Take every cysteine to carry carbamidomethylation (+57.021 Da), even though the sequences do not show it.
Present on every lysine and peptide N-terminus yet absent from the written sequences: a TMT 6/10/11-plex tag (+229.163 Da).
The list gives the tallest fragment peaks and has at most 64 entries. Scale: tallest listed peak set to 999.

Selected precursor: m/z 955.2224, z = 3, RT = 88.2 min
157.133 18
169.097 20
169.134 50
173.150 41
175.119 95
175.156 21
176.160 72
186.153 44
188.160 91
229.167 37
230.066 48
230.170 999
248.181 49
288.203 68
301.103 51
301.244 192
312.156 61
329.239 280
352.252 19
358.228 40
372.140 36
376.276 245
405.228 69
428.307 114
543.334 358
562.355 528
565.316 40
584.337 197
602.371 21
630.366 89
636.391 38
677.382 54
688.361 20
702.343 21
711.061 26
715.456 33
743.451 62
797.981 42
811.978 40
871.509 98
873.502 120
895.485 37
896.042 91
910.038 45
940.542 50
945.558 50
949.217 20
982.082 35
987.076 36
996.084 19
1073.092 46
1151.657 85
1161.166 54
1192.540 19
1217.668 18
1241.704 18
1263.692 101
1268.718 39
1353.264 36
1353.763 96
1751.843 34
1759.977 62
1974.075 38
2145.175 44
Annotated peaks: none made
Suggested sequence: unassigned
Precursor neutral mass: 2862.645 Da

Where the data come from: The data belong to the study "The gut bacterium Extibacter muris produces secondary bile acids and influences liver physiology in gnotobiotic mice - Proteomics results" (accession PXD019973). Sample source (organism): Mus musculus. Recorded for this sample: material: liver. The protein sample was treated with trypsin for digestion. Spectra from Q Exactive HF.